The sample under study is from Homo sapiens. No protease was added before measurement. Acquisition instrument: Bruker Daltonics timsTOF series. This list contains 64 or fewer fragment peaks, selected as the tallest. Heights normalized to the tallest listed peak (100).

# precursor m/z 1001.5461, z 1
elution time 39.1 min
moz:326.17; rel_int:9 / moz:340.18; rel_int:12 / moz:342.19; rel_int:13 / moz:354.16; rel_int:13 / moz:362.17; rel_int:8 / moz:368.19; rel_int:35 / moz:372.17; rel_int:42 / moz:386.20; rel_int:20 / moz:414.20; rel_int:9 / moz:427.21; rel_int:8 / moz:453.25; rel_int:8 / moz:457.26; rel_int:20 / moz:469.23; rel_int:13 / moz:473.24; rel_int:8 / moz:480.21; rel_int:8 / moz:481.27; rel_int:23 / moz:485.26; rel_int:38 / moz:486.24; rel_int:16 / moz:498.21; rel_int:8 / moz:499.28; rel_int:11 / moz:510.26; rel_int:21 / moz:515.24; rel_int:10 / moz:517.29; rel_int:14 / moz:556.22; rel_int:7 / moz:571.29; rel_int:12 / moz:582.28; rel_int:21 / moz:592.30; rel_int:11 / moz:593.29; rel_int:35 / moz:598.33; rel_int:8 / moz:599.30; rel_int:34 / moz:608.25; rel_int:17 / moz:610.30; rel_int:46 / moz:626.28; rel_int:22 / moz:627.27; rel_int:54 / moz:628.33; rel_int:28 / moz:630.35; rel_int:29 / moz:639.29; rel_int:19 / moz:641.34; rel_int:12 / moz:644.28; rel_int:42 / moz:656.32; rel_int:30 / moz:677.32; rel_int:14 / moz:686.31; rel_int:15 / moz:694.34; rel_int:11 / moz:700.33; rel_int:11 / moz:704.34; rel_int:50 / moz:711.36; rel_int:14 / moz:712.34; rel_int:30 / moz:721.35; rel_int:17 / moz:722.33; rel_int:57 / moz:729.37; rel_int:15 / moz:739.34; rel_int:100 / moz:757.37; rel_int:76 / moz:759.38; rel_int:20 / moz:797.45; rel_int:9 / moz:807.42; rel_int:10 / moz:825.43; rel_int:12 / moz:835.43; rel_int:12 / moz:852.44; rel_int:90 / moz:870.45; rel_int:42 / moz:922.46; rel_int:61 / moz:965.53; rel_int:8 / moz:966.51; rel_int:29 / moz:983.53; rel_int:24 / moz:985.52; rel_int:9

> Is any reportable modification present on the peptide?
No modifications to list.

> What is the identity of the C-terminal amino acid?
That is leucine or isoleucine (L/I).

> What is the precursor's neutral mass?
1000.539 Da, from (m/z − 1.00728) × 1.

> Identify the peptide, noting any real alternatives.
1. LEEINGTIL (confidence 0.99)

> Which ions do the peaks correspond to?
372.17 b3
386.20 int(INGT)
414.20 int(EING)
457.26 a4
485.26 b4
499.28 y5-H2O
517.29 y5
582.28 b5-NH3
599.30 b5
628.33 a6
639.29 b6-NH3
656.32 b6
729.37 a7
757.37 b7
852.44 b8-H2O
870.45 b8
983.53 parent-H2O

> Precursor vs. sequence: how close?
Against the calculated m/z of 1001.5514, the error is -5.2 ppm.